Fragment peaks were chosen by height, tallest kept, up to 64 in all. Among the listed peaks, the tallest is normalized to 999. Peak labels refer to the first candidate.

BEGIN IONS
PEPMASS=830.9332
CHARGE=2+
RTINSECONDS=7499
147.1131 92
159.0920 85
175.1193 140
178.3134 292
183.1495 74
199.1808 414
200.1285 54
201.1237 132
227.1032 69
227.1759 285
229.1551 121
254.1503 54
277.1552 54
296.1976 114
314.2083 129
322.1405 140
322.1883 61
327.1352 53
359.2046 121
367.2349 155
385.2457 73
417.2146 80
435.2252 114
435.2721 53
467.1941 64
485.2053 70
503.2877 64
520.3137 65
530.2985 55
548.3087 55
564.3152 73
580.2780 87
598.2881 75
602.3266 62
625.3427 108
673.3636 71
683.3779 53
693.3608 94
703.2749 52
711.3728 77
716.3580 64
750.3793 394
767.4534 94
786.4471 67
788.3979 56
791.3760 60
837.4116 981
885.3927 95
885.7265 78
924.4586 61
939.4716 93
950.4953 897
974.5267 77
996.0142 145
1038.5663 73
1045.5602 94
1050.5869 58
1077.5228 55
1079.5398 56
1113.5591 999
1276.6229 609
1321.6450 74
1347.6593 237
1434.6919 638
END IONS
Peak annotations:
y1: 175.1193
a2: 199.1808
int(LS): 201.1237
b2: 227.1759
int(YL): 277.1552
b3-18: 296.1976
b3: 314.2083
int(SAY): 322.1405
y2: 322.1883
int(YY): 327.1352
b4-18: 367.2349
b4: 385.2457
int(LSAY): 435.2252
y3: 435.2721
int(SAYY): 485.2053
a5: 520.3137
b5-18: 530.2985
b5: 548.3087
y4: 564.3152
a6: 683.3779
y5: 693.3608
b6: 711.3728
y6: 750.3793
y7: 837.4116
y8: 950.4953
b10-18: 1079.5398
y9: 1113.5591
y10: 1276.6229
y11: 1347.6593
y12: 1434.6919
Peptide call: LLSAYYLSGEEIFR
Estimated confidence: near certain
Mass error: +0.6 ppm | Matched intensity: 72% | Cleavages seen: 12 of 13 | Protein: Mannosyl-oligosaccharide 1,2-alpha-mannosidase IA (MAN1A1, P33908) | Species: Homo sapiens | Precursor neutral mass: 1659.852 Da | Stretches of unproven order: none

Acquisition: Derived from Homo sapiens. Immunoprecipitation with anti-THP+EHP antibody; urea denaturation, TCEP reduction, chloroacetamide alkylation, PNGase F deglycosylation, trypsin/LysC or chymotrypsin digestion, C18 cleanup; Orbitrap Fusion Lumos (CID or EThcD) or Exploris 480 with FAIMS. The sample: method: Orbitrap Fusion Lumos, trypsin digest, EThcD. For digestion, trypsin was used. Fragmentation mode: HCD.